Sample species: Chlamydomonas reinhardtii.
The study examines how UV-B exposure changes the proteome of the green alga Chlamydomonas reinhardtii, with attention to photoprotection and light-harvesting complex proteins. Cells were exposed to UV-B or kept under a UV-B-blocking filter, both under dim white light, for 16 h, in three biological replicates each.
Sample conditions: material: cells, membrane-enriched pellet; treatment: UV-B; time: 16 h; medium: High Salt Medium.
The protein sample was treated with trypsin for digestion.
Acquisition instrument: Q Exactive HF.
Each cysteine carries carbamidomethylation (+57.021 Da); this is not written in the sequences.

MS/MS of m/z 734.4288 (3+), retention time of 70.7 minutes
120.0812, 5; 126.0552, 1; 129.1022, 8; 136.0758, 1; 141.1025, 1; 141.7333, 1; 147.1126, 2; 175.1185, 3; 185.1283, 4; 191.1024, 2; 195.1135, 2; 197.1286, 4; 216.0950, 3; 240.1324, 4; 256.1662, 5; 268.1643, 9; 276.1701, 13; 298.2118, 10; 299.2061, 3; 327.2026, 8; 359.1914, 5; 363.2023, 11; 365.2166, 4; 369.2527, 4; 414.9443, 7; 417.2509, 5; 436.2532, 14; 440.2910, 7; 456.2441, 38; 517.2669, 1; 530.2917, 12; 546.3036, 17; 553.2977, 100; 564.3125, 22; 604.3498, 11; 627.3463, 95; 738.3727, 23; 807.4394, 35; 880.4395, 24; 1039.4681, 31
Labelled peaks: 191.1024 is y2, 359.1914 is y4, 456.2441 is y5, 553.2977 is y6, 185.1283 is b2, 298.2118 is b3, 369.2527 is b4, 440.2910 is b5, 240.1324 is internal-AAP, 256.1662 is internal-LAA, 268.1643 is internal-APV, 363.2023 is internal-PPPA, 365.2166 is internal-PAPV, 436.2532 is internal-PAPVA
Sequence: ALLAAPAAPAPVAPAPVAVPPPATA
Estimated confidence: 90%
Modifications: none
Theoretical neutral mass: 2200.2620 Da
Mass error: +1.2 ppm
Intensity explained: 39%
Cleavages seen: 8 of 24
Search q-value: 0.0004
From protein: Uncharacterized protein (CHLRE_06g290350v5, A0A2K3DQ98)
Organism: Chlamydomonas reinhardtii